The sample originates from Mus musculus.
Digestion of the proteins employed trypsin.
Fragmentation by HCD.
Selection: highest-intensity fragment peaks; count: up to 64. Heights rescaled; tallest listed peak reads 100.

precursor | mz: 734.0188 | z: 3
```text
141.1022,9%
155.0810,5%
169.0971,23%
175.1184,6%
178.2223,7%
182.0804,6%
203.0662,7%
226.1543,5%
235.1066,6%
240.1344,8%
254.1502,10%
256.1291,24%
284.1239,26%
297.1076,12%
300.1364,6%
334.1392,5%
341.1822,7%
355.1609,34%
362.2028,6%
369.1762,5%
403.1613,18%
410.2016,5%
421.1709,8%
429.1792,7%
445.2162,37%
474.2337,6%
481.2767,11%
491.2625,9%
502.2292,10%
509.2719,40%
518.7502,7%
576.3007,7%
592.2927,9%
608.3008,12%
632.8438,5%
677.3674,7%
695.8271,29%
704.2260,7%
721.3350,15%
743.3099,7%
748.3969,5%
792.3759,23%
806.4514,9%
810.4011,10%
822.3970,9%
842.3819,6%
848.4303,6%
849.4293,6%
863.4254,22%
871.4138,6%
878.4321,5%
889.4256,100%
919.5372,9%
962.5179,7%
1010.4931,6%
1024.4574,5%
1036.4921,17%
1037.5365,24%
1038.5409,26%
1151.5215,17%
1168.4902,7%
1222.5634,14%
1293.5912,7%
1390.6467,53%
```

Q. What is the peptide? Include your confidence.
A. DSVPASPGVPAADFPAETEQSK
Probability correct: 99%

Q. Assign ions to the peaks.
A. int. PA-CO (141.1022), int. PG (155.0810), int. PA (169.0971), b2 (203.0662), int. PAA (240.1344), int. PGV (254.1502), int. PAS (256.1291), b3-H2O (284.1239), int. ADF (334.1392), int. SPGV (341.1822), int. PAAD (355.1609), y3 (362.2028), int. PASPG (410.2016), y8²⁺ (445.2162), int. PAADF (502.2292), int. PASPGV (509.2719), y9²⁺ (518.7502), y5 (592.2927), y13²⁺ (695.8271), y6 (721.3350), y7 (792.3759), b9 (810.4011), y16²⁺ (822.3970), y8-H2O (871.4138), y8 (889.4256), y9 (1036.4921), y10 (1151.5215), y11 (1222.5634), y12 (1293.5912), y13 (1390.6467)